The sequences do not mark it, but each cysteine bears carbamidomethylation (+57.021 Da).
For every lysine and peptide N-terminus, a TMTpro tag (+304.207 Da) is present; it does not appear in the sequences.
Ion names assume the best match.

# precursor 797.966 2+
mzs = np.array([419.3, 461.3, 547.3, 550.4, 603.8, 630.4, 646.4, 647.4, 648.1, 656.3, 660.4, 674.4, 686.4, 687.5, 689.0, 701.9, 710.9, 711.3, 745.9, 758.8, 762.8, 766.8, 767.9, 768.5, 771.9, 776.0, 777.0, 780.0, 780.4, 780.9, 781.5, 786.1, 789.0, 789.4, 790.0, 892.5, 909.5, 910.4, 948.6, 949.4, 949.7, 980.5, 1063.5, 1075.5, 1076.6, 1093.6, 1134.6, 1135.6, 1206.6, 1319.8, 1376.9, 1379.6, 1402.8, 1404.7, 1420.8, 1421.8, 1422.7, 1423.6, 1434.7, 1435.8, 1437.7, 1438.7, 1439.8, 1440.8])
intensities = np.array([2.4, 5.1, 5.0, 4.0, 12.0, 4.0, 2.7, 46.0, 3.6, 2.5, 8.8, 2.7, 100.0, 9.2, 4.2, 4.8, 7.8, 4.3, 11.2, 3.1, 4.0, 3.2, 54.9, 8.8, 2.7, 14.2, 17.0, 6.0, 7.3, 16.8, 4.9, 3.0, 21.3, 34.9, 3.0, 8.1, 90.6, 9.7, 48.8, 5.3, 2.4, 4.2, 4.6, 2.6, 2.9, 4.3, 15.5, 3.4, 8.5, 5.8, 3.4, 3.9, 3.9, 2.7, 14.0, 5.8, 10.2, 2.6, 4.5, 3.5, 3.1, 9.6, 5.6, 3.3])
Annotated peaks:
686.4	y6
948.6	y8
1063.5	y9
1134.6	y10
461.3	b1
647.4	b3
909.5	b5
980.5	b6
1093.6	b7
1206.6	b8
603.8	b8^2
1319.8	b9
660.4	b9^2
1420.8	b10
630.4	b3-NH3
892.5	b5-NH3
1075.5	b7-H2O
1076.6	b7-NH3
1402.8	b10-H2O
789.4	precursor-H2O^2
687.5	y6 isotope
910.4	b5 isotope
949.4	y8 isotope
1135.6	y10 isotope
1421.8	b10 isotope
Ranked matches:
1. RADFDALLLTR	99%
Modified residues: only the fixed ones
Theoretical neutral mass: 1593.9163 Da
Share of listed intensity explained: 62%
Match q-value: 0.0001
Source protein: FAD-binding protein (KY5_6674, A0A291QJE3)
Protein positions: 107-117
Species: Streptomyces formicae
Stretches of unproven order: F4-D5

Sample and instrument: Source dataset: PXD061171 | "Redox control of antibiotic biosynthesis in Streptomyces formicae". The sample was sourced from Streptomyces formicae. The sample: material: whole-cell biomass; medium: SFM agar; time: 5 days growth. Protein digestion was performed with trypsin. Setup: Orbitrap Eclipse, CID. Fragment tolerance: 0.5 m/z.